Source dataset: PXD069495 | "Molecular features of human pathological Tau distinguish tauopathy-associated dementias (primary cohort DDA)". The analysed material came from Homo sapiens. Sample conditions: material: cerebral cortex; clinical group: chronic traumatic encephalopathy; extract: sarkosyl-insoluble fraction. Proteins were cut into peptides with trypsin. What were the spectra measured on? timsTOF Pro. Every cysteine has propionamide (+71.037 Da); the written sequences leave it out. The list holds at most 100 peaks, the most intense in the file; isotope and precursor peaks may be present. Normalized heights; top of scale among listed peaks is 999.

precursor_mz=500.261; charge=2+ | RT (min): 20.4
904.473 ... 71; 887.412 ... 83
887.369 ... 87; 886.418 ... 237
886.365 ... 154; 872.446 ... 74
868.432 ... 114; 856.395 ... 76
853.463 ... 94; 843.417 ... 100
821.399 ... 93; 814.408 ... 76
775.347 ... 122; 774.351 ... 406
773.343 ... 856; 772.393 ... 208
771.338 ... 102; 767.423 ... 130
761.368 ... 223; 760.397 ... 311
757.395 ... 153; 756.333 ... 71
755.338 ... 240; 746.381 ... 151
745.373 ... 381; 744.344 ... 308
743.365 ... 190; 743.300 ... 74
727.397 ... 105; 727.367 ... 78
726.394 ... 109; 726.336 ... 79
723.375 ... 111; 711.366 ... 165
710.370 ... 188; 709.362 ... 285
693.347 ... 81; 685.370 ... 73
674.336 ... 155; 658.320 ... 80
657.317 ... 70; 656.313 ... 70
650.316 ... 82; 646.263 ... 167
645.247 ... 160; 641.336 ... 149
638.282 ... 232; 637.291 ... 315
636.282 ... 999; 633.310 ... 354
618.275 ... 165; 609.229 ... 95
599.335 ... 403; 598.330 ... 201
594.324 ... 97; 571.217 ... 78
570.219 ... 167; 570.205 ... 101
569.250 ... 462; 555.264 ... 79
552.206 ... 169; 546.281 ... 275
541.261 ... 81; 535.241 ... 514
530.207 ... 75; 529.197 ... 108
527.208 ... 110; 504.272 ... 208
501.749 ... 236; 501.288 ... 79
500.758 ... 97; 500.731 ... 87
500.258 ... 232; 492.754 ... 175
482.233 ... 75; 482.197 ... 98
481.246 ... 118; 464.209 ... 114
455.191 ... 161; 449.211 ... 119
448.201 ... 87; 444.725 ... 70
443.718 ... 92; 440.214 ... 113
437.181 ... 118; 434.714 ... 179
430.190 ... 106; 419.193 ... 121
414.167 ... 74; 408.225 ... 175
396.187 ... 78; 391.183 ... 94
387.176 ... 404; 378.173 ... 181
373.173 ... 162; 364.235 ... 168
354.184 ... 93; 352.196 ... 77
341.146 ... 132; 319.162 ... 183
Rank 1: IIHTSEDGK
Posterior probability: 99%
Runners-up: none
Modifications: none; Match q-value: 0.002; From protein: Cannabinoid receptor 1 (CNR1, P21554); Residues: 318-326; Taxon: Homo sapiens; Specificity: one end was not made by the enzyme
Fragment annotation:
319.162 y3
352.196 internal-IHT
364.235 b3
378.173 y7-H2O++
387.176 y7++
430.190 y4-H2O
434.714 y8-H2O++
443.718 y8++
448.201 y4
455.191 internal-HTSE
500.258 parent++
500.758 parent++ 13C
535.241 y5
618.275 y6-H2O
636.282 y6
637.291 y6 13C
755.338 y7-H2O
773.343 y7
774.351 y7 13C
868.432 y8-H2O
886.418 y8